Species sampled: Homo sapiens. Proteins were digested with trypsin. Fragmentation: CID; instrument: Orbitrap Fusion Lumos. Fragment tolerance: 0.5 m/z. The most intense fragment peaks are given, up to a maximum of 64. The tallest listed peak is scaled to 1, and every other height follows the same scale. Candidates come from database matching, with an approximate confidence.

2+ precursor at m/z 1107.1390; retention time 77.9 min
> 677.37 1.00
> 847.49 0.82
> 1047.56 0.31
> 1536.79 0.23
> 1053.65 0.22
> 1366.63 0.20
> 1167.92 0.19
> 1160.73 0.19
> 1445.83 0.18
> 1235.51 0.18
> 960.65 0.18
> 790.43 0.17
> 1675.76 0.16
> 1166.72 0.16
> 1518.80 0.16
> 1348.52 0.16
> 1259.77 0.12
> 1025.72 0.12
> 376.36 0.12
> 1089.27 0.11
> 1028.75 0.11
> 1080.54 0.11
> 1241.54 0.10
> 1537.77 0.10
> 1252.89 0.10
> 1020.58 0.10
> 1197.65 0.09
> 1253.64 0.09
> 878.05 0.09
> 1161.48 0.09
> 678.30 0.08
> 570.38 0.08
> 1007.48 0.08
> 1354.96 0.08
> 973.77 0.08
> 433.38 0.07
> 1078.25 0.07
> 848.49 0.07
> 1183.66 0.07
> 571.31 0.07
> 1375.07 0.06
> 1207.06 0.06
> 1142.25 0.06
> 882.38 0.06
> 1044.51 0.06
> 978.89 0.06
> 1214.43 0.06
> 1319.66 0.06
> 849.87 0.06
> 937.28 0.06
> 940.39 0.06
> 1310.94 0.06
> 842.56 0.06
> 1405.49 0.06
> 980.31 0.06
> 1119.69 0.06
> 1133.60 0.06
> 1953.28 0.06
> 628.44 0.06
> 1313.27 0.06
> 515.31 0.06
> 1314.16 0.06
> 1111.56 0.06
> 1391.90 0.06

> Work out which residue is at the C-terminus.
Lysine, i.e. K.

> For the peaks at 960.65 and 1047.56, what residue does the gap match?
Gap: 86.91 | Match: serine (S) | Residue mass: 87.03

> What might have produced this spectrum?
LPIDVTEGEVISLGLPFGK(tmt)
Certainty: 99%
Alternative assignments: n/a

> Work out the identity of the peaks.
677.37 (y4) | 847.49 (y6) | 1047.56 (y8) | 1536.79 (b15) | 1053.65 (b10) | 1366.63 (b13) | 1160.73 (y9) | 1445.83 (y12) | 960.65 (y7) | 790.43 (y5) | 1675.76 (y14) | 1166.72 (b11) | 1518.80 (b15-H2O) | 1259.77 (y10) | 376.36 (y1) | 1537.77 (b15 isotope) | 1253.64 (b12) | 678.30 (y4 isotope) | 433.38 (y2) | 848.49 (y6 isotope)

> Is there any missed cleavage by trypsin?
Zero missed sites.

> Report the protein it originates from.
Polypyrimidine tract-binding protein 1 (PTBP1, P26599), residues 66 to 84.